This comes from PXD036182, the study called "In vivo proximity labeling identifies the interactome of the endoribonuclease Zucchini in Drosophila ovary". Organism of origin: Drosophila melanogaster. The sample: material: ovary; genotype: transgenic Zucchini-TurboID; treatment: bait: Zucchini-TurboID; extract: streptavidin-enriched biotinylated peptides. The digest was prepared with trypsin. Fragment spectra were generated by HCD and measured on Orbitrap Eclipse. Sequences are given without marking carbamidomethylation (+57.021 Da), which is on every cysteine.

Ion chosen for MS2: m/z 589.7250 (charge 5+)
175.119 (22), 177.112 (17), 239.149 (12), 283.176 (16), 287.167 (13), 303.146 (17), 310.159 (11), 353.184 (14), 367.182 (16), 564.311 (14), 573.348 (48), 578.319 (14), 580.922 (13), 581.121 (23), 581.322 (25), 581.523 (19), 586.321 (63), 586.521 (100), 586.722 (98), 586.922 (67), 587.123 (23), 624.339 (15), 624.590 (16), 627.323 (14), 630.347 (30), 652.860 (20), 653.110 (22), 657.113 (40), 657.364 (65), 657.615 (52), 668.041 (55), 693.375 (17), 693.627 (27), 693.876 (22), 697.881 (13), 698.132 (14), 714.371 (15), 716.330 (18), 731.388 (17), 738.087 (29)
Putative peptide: YRPRCPIIAVTRFAQTARQAHLYR
Certainty: probable
Molecular formula: C131H210N44O32S; Precursor mass error: +0.3 ppm; Share of listed intensity explained: 44%; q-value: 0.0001; Source protein: Pyruvate kinase (Pyk, O62619); Position in protein: 446-469; Neutral mass: 2943.589 Da; Residues the ladder does not order: Y1-R4, P6-I8, V10-R12, F13-Y23
Assigned peaks:
175.119 22 y1
177.112 17 none
239.149 12 none
283.176 16 none
287.167 13 b4^2
303.146 17 b2-NH3
310.159 11 none
353.184 14 none
367.182 16 b5^2
564.311 14 b9^2
573.348 48 none
578.319 14 none
580.922 13 none
581.121 23 none
581.322 25 none
581.523 19 none
586.321 63 precursor-NH3^5
586.521 100 precursor-NH3^5+i
586.722 98 precursor-NH3^5+2i
586.922 67 precursor-NH3^5+3i
587.123 23 none
624.339 15 none
624.590 16 none
627.323 14 none
630.347 30 y16^3
652.860 20 none
653.110 22 none
657.113 40 none
657.364 65 none
657.615 52 none
668.041 55 none
693.375 17 none
693.627 27 none
693.876 22 none
697.881 13 none
698.132 14 none
714.371 15 none
716.330 18 b5-NH3
731.388 17 y12^2
738.087 29 y19^3